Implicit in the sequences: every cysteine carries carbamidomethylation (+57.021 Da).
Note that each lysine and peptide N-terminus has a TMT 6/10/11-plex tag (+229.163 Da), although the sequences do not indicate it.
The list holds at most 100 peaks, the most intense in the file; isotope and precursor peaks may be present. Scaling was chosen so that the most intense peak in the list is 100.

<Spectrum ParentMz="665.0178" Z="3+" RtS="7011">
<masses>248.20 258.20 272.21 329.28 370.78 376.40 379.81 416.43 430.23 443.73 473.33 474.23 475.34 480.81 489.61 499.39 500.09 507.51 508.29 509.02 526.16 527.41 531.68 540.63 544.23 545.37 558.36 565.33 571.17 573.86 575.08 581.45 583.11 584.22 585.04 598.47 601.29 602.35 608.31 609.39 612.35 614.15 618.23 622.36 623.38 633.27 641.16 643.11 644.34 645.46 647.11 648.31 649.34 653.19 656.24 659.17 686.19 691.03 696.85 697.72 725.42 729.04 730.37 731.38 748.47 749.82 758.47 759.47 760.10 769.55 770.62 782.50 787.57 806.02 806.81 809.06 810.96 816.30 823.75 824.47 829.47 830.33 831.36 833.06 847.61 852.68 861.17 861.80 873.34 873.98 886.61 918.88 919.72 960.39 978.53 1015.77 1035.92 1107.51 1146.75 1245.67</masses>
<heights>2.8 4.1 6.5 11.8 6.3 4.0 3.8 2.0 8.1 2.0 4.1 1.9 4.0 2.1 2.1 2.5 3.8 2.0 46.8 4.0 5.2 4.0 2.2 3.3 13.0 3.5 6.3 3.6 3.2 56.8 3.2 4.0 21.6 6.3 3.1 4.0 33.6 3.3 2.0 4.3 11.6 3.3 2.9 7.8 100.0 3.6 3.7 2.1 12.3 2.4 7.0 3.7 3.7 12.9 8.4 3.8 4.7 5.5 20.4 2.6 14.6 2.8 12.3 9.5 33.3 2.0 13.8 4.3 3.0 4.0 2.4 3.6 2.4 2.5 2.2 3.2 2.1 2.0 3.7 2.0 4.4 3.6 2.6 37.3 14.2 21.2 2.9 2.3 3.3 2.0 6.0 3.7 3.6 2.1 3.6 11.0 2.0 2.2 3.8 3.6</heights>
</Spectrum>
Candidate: GTAVTVQEMVFGNTGPR
Confidence: 0.99
Other contenders: -
Modifications: only the fixed ones | Formula: C83[13C]4H142N23[15N]O27S | Theoretical neutral mass: 1992.0302 Da | Precursor error: +0.7 ppm | Share of listed intensity explained: 62% | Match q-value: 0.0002 | Taxon: Paratrimastix pyriformis | Measured neutral mass: 1992.032 Da | Order not fixed by the main ion series: G1-V4, T5-V6, P16-R17
Annotation:
ion	m/z
y_2	272.21
y_3	329.28
y_4	430.23
b_8++	508.29
y_5	544.23
y_5 M+1	545.37
b_4	558.36
b_9++	573.86
y_6	601.29
y_6 M+1	602.35
b_10++	623.38
b_11++	696.85
b_12++	725.42
y_7-H2O or a_6	730.37
y_7	748.47
b_6	758.47
b_6 M+1	759.47
b_14++	833.06
y_8	847.61
b_15-H2O++	852.68
b_7	886.61
y_9	978.53
b_8	1015.77
y_10	1107.51
b_9	1146.75
b_10	1245.67

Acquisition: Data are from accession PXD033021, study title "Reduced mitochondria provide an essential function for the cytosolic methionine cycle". The sample comes from Paratrimastix pyriformis. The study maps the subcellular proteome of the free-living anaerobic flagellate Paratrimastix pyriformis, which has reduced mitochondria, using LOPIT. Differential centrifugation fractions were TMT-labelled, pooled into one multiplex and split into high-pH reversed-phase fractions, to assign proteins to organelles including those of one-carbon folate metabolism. Peptides were generated by digestion with trypsin. Instrument: Orbitrap Fusion (fragmentation by CID). Fragments were measured at unit resolution, so match them within 0.5 m/z.